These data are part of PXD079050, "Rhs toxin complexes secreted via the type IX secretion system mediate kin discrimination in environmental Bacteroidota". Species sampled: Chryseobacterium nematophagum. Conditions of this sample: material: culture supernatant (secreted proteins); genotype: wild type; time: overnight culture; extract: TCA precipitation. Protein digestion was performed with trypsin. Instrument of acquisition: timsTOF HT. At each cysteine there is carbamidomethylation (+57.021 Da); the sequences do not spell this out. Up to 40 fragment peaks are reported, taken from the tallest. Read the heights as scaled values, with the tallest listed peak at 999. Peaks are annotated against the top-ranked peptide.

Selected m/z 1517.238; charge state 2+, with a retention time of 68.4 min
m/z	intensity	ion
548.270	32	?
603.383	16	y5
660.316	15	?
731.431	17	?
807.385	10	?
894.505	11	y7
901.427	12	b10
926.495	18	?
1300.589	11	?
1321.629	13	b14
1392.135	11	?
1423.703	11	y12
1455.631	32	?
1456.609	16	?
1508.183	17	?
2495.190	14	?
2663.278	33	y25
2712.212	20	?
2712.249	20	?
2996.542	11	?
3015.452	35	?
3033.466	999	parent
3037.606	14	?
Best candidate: AIADGLSTGDYGTVAFAGEVEDYQLTITR (0.90)
PTMs: none
Elemental formula: C133H205N33O48
Theoretical neutral mass: 3032.4615 Da
Intensity explained: 79%
Measured neutral mass: 3032.461 Da
Residues the ladder does not order: A1-D4, G5-D10, Y11-V14, A15-A17, G18-D22, Y23-Q24, L25-R29